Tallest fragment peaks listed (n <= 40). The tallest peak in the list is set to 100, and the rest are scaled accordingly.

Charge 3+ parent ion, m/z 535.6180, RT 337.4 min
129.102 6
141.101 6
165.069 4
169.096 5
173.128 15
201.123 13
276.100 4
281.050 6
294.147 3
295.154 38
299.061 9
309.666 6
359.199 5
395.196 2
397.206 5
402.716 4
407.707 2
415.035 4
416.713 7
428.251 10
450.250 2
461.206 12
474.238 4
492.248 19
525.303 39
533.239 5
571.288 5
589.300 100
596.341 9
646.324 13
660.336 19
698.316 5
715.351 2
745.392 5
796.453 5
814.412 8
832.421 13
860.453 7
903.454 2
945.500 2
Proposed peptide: M(ox)QKEIVSLAPPTM(ox)K [near certain, 99%]
Calculated monoisotopic mass: 1603.8314 Da; Precursor mass error: +0.5 ppm; Matched intensity: 84%; Cleavages seen: 10 of 13; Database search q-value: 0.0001; Observed mass: 1603.832 Da
What each peak is: 294.147 is y2 | 395.196 is y3 | 492.248 is y4 | 589.300 is y5 | 295.154 is y5 2+ | 660.336 is y6 | 860.453 is y8 | 276.100 is b2 | 533.239 is b4 | 646.324 is b5 | 745.392 is b6 | 832.421 is b7 | 416.713 is b7 2+ | 945.500 is b8 | 129.102 is y1-H2O | 428.251 is y4-CH4SO | 474.238 is y4-H2O | 525.303 is y5-CH4SO | 571.288 is y5-H2O | 596.341 is y6-CH4SO | 796.453 is y8-CH4SO | 814.412 is b7-H2O | 407.707 is b7-H2O 2+ | 141.101 is internal-AP-CO | 169.096 is internal-AP | 173.128 is internal-SL-CO | 201.123 is internal-SL

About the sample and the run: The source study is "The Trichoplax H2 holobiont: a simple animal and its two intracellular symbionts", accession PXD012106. The material is from Trichoplax sp. H2. Proteins were cut into peptides with trypsin. Peptides were fragmented with HCD and the spectra were recorded on Q Exactive.